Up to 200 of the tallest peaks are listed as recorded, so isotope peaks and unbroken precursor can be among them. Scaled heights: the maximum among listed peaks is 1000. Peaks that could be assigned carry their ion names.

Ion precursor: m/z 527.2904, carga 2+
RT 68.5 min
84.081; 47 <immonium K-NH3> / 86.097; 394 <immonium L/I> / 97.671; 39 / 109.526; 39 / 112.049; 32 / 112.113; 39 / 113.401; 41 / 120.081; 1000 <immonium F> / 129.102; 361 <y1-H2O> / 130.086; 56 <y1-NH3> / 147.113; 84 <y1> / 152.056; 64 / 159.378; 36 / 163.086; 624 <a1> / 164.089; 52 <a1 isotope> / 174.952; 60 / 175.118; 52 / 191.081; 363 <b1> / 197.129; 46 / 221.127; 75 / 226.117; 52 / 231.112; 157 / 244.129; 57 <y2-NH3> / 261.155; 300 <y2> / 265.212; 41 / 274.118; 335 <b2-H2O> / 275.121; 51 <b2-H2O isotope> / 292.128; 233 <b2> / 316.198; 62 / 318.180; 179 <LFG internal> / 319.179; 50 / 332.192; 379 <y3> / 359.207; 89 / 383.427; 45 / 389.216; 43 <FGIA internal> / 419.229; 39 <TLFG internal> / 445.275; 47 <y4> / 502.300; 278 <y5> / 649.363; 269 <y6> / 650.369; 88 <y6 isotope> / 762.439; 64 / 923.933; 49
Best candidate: [Carbamyl]-FTLFGIANK [confident, 99%]
Theoretical neutral mass: 1052.5655 Da
Mass error: +0.7 ppm
Bonds covered: 8 of 8
Source protein: Tenascin-X (TNXB, P22105)
Position in protein: 1225-1233

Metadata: Organism: Homo sapiens. Conditions of this sample: material: lung tissue; clinical group: adjacent non-tumor lung; method: label-free LC-MS/MS, Q Exactive, basic reversed-phase fractionation; fraction: bRPLC fraction 05. Proteolytic enzyme: trypsin. Fragmentation was done with HCD.